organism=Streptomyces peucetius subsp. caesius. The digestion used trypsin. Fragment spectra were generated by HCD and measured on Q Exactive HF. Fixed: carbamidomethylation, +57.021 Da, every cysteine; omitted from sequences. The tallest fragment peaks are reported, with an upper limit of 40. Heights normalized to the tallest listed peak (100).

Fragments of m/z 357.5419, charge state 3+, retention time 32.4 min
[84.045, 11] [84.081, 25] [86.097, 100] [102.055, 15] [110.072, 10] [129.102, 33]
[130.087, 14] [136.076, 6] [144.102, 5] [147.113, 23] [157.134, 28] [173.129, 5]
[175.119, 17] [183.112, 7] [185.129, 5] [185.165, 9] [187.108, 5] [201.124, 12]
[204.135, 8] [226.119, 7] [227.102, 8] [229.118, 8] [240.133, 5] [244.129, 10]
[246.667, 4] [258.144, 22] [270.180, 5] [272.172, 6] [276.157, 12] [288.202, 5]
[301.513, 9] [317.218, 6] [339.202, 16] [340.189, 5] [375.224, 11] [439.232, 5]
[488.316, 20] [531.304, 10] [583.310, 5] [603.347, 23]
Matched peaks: 147.113 = y1 +K, 276.157 = y2 +E, 375.224 = y3 +V, 488.316 = y4 +L, 244.129 = b2 +DK, 583.310 = b5 +LPE, 129.102 = y1-H2O, 130.087 = y1-NH3, 258.144 = y2-H2O, 226.119 = b2-H2O, 227.102 = b2-NH3, 339.202 = b3-H2O, 340.189 = b3-NH3, 201.124 = internal VE-CO, 229.118 = internal VE, 84.045 = immonium E-H2O, 84.081 = immonium K-NH3, 86.097 = immonium L/I, 102.055 = immonium E
Best candidate: DKLPELVEK, almost certain, 99%
Modifications: none
Molecular formula: C48H83N11O16
Monoisotopic mass: 1069.6019 Da
Error: +1.8 ppm
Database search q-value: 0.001
Organism: Streptomyces peucetius
Neutral mass: 1069.604 Da
Residues whose order the peaks leave open: D1-K2, L3-E5